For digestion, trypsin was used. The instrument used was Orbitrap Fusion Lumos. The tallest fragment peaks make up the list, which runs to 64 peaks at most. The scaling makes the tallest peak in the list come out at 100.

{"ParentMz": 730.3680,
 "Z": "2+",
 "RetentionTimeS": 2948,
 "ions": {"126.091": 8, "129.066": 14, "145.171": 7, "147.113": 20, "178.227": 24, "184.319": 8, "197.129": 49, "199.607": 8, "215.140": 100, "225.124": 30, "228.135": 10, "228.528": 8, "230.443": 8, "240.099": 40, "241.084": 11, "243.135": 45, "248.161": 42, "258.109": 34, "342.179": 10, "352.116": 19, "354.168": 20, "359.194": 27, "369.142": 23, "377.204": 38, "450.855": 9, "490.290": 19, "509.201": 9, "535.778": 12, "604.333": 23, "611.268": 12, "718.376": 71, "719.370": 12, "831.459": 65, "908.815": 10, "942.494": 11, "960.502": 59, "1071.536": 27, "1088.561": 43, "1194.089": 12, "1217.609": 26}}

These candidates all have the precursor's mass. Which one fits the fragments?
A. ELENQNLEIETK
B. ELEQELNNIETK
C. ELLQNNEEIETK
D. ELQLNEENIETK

B
b and y ions matched to peaks: 7 for A, 11 for B, 6 for C and 7 for D.

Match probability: 99%
Marked peaks: 147.113 [y(1)] | 215.140 [a(2)] | 225.124 [b(2)-H2O] | 228.135 [int(LN)] | 240.099 [int(EQ-H2O)] | 243.135 [b(2)] | 248.161 [y(2)] | 258.109 [int(EQ)] | 342.179 [int(LNN)] | 354.168 [b(3)-H2O] | 359.194 [y(3)-H2O] | 377.204 [y(3)] | 490.290 [y(4)] | 535.778 [y(9)-H2O^2+] | 604.333 [y(5)] | 611.268 [b(5)-H2O] | 718.376 [y(6)] | 831.459 [y(7)] | 942.494 [y(8)-H2O] | 960.502 [y(8)] | 1071.536 [y(9)-NH3] | 1088.561 [y(9)] | 1217.609 [y(10)]